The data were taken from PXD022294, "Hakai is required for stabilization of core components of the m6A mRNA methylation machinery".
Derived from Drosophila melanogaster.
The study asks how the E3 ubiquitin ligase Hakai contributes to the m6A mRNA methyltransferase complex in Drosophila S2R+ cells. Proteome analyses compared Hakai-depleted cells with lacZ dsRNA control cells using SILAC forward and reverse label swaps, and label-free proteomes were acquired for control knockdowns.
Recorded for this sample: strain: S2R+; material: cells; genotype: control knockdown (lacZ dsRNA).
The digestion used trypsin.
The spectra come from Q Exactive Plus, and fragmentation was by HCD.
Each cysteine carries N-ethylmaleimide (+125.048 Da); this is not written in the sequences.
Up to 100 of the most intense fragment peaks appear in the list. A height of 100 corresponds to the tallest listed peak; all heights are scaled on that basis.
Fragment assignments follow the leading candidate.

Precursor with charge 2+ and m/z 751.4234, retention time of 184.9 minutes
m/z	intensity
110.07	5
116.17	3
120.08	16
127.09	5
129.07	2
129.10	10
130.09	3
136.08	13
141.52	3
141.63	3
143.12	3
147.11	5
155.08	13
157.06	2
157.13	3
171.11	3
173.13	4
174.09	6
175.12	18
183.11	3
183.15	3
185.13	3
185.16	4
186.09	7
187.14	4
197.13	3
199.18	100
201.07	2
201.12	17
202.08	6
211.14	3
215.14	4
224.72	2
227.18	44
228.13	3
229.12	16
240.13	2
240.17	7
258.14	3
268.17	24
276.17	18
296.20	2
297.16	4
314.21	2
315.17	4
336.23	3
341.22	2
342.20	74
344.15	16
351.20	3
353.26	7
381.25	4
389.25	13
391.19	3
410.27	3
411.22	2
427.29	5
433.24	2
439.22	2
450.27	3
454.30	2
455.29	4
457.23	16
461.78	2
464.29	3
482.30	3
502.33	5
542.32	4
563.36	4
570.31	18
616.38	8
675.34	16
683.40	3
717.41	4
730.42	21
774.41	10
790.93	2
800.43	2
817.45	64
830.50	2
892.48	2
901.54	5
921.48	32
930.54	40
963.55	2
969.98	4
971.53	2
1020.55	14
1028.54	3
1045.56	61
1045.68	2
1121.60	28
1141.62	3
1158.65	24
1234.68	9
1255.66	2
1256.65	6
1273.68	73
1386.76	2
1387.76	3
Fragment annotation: 175.12: y1 | 391.19: y3 | 675.34: y6 | 774.41: y7 | 921.48: y8 | 1020.55: y9 | 1121.60: y10 | 1234.68: y11 | 155.08: b2 | 268.17: b3 | 381.25: b4 | 482.30: b5 | 464.29: b5-H2O | 563.36: b6-H2O | 127.09: a2 | 240.17: a3 | 353.26: a4 | 454.30: a5 | 120.08: immonium F
Plausible peptides:
  GPIITVFVGNISER [near certain]
PTMs: none | Calculated monoisotopic mass: 1500.8300 Da | Precursor error: +1.5 ppm | Share of listed intensity explained: 21% | Bond coverage: 9 of 13 | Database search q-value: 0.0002 | Protein match: BcDNA.LD23634 (BcDNA.LD23634, Q9V3Y5) | Location: 58-71 | Protein's organism: Drosophila melanogaster | Measured neutral mass: 1500.832 Da